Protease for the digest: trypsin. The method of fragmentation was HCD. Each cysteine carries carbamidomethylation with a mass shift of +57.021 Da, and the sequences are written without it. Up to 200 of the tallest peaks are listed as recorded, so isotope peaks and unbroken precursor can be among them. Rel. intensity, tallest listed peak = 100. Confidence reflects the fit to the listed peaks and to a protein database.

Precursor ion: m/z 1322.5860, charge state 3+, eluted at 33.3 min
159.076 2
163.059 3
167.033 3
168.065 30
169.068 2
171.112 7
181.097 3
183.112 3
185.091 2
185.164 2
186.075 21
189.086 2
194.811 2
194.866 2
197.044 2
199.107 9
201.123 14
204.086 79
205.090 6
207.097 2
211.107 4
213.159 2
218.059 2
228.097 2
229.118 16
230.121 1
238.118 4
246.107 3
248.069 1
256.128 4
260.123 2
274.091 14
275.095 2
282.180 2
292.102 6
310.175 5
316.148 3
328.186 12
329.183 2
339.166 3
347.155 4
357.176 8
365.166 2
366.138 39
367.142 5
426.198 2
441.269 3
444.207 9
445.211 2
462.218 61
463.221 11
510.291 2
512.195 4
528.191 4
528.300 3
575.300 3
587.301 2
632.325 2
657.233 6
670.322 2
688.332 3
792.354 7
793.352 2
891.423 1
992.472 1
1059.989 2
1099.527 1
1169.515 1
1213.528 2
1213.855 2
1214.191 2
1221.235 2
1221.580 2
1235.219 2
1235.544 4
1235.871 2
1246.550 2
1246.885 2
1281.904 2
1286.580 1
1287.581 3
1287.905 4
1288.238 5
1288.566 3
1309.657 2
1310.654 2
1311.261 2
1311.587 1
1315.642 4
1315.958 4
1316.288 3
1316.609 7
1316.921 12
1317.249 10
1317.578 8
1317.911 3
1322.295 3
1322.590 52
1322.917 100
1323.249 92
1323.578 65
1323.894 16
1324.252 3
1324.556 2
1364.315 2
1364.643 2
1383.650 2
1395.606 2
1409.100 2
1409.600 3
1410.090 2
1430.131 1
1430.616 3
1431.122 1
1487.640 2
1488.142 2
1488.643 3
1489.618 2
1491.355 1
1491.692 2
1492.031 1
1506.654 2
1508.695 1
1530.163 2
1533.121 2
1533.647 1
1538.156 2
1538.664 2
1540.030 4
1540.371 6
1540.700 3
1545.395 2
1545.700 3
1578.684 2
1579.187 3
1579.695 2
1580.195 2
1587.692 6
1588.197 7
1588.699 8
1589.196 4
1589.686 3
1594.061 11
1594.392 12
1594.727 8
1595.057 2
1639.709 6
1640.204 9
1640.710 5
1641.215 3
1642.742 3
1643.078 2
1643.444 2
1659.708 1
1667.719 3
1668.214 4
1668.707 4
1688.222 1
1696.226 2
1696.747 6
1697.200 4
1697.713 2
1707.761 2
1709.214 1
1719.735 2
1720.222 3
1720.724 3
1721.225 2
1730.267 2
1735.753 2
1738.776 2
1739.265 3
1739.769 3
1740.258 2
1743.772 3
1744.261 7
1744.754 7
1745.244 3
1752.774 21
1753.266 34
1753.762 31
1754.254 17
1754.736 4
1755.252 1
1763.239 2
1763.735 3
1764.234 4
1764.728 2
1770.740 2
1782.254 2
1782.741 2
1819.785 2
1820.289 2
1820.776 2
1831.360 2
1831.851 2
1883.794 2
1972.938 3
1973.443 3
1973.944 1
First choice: EVVLSCPNGGSLTHTYTHIESCQCQDTVCGLPTGTS
ID confidence: 90%
Calculated monoisotopic mass: 3964.7336 Da
Precursor mass error: +0.7 ppm
Bonds covered: 14 of 35
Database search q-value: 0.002
Order taken from the database: E1-V2, P7-Q25, T33-G34, T35-S36
Explained peaks:
207.097 y(2) +TS
365.166 y(4) +TG
462.218 y(5) +P
575.300 y(6) +L
632.325 y(7) +G
792.354 y(8) +C
891.423 y(9) +V
992.472 y(10) +T
1639.709 y(30)²⁺
1719.735 y(31)²⁺ +C
1763.239 y(32)²⁺ +S
1819.785 y(33)²⁺ +L
1246.550 y(34)³⁺ +V
229.118 b(2) +EV
328.186 b(3) +V
441.269 b(4) +L
528.300 b(5) +S
688.332 b(6) +C
1430.131 b(25)²⁺
1487.640 b(26)²⁺ +D
1538.156 b(27)²⁺ +T
1587.692 b(28)²⁺ +V
1667.719 b(29)²⁺ +C
1696.226 b(30)²⁺ +G
1752.774 b(31)²⁺ +L
189.086 y(2)-H2O
246.107 y(3)-H2O
347.155 y(4)-H2O
444.207 y(5)-H2O
211.107 b(2)-H2O
310.175 b(3)-H2O
510.291 b(5)-H2O
670.322 b(6)-H2O
1213.528 b(22)-NH3²⁺
1578.684 b(28)-H2O²⁺
1743.772 b(31)-H2O²⁺
1744.261 b(31)-NH3²⁺
201.123 a(2)
1316.921 precursor-NH3³⁺
1322.590 precursor³⁺
238.118 int PTG-H2O
256.128 int PTG
260.123 int TGT
316.148 int DTV
357.176 int PTGT
230.121 b(2) isotope
445.211 y(5)-H2O isotope
463.221 y(5) isotope
793.352 y(8) isotope
1246.885 y(34)³⁺ isotope
1317.249 precursor-NH3³⁺ isotope
1317.578 precursor-NH3³⁺ 2nd isotope
1317.911 precursor-NH3³⁺ 3rd isotope
1322.917 precursor³⁺ isotope
1323.249 precursor³⁺ 2nd isotope
1323.578 precursor³⁺ 3rd isotope
1488.142 b(26)²⁺ isotope
1488.643 b(26)²⁺ 2nd isotope
1538.664 b(27)²⁺ isotope
1579.187 b(28)-H2O²⁺ isotope
1579.695 b(28)-H2O²⁺ 2nd isotope
1580.195 b(28)-H2O²⁺ 3rd isotope
1588.197 b(28)²⁺ isotope
1588.699 b(28)²⁺ 2nd isotope
1589.196 b(28)²⁺ 3rd isotope
1640.204 y(30)²⁺ isotope
1640.710 y(30)²⁺ 2nd isotope
1641.215 y(30)²⁺ 3rd isotope
1668.214 b(29)²⁺ isotope
1668.707 b(29)²⁺ 2nd isotope
1744.754 b(31)-NH3²⁺ isotope
1745.244 b(31)-NH3²⁺ 2nd isotope
1753.266 b(31)²⁺ isotope
1753.762 b(31)²⁺ 2nd isotope
1754.254 b(31)²⁺ 3rd isotope
1763.735 y(32)²⁺ isotope
1764.234 y(32)²⁺ 2nd isotope
1764.728 y(32)²⁺ 3rd isotope
1820.289 y(33)²⁺ isotope